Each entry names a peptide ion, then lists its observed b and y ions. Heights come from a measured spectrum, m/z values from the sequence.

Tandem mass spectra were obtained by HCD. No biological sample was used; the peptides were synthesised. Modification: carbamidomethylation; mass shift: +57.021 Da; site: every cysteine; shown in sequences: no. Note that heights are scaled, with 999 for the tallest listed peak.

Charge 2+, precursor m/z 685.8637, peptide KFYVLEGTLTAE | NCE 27
148.060: 689 y1
219.098: 999 y2
276.171: 40 b2
320.145: 330 y3
390.718: 20 b6++
433.229: 80 y4
439.234: 100 b3
469.753: 80 b8++
526.295: 20 b9++
538.302: 300 b4
576.819: 270 b10++
591.298: 70 y6
612.337: 60 b11++
651.386: 300 b5
720.341: 80 y7
780.429: 290 b6
833.425: 120 y8
837.451: 110 b7
932.494: 20 y9
938.498: 460 b8
1051.582: 599 b9
1152.630: 649 b10
1223.667: 220 b11

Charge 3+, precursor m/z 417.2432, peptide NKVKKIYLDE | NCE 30
148.060: 999 y1
243.145: 220 b2
263.087: 340 y2
299.705: 30 b5++
342.214: 240 b3
356.247: 50 b6++
376.171: 20 y3
437.779: 180 b7++
470.309: 50 b4
494.321: 200 b8++
504.292: 20 y8++
539.235: 10 y4
551.835: 410 b9++
568.340: 30 y9++
598.404: 30 b5
711.488: 60 b6
874.551: 40 b7

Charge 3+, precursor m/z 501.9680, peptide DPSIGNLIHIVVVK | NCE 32
147.113: 390 y1
173.128: 480 y3++
213.087: 360 b2
246.181: 250 y2
300.119: 320 b3
345.250: 120 y3
347.734: 260 y6++
404.276: 120 y7++
413.203: 20 b4
444.318: 200 y4
460.818: 120 y8++
474.251: 40 b9++
517.840: 100 y9++
530.793: 50 b10++
546.350: 999 y10++
557.402: 230 y5
580.327: 20 b11++
584.267: 50 b6
602.892: 240 y11++
646.408: 310 y12++
694.461: 669 y6
694.935: 20 y13++
697.352: 60 b7
807.545: 330 y7
920.629: 70 y8
1034.672: 40 y9
1091.693: 210 y10

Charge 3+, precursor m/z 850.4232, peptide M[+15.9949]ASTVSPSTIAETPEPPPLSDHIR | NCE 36
175.119: 150 y1
219.080: 420 b2
288.203: 30 y2
306.112: 90 b3
314.164: 30 y5++
419.233: 210 y7++
425.262: 490 y3
467.759: 629 y8++
506.228: 40 b5
516.285: 370 y9++
540.289: 40 y4
593.260: 100 b6
627.321: 110 y5
740.405: 70 y6
744.378: 30 y13++
837.458: 480 y7
878.392: 50 b9
934.510: 290 y8
1031.563: 999 y9
1160.606: 30 y10
1257.659: 500 y11
1358.706: 100 y12
1558.786: 30 y14

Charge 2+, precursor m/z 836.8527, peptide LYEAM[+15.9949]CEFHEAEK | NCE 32
147.113: 340 y1
276.155: 160 y2
277.155: 999 b2
347.193: 410 y3
406.197: 340 b3
476.235: 390 y4
477.234: 150 b4
525.221: 100 y8++
598.739: 160 y9++
599.239: 60 b9++
613.294: 569 y5
624.270: 20 b5
634.258: 280 y10++
698.779: 160 y11++
699.279: 80 b11++
760.362: 440 y6
780.311: 250 y12++
889.405: 270 y7
1049.436: 599 y8
1196.471: 230 y9
1197.470: 120 b9
1267.508: 300 y10
1326.513: 60 b10
1396.551: 200 y11
1397.550: 90 b11

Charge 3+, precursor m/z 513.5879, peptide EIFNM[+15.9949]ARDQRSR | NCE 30
175.119: 50 y1
243.134: 40 b2
262.151: 10 y2
273.659: 999 y4++
390.202: 10 b3
444.742: 20 y7++
518.259: 30 y8++
546.311: 10 y4
575.281: 50 y9++
648.815: 270 y10++
705.357: 20 y11++
993.446: 120 b8

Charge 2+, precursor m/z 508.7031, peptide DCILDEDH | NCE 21
156.077: 40 y1
271.104: 30 y2
276.065: 789 b2
389.149: 320 b3
400.146: 50 y3
451.190: 80 y7++
502.233: 80 b4
515.173: 370 y4
617.260: 20 b5
628.257: 999 y5
741.341: 799 y6

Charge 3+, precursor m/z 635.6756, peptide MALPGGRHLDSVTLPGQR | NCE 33
175.119: 150 y1
203.085: 539 b2
229.130: 60 y4++
316.169: 90 b3
360.199: 20 y3
457.252: 340 y4
467.258: 10 b9++
570.336: 50 y5
671.383: 180 y6
718.392: 30 y13++
746.903: 160 y14++
773.414: 30 b15++
795.429: 999 y15++
820.425: 30 b8
851.971: 110 y16++
857.484: 190 y8
887.490: 60 y17++
972.511: 40 y9
1085.595: 10 y10
1222.654: 30 y11

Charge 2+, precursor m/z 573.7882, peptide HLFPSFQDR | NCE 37
175.119: 400 y1
251.150: 909 b2
290.146: 30 y2
375.182: 50 y6++
398.219: 110 b3
418.204: 30 y3
565.273: 50 y4
652.305: 100 y5
749.358: 889 y6
896.426: 999 y7
1009.510: 360 y8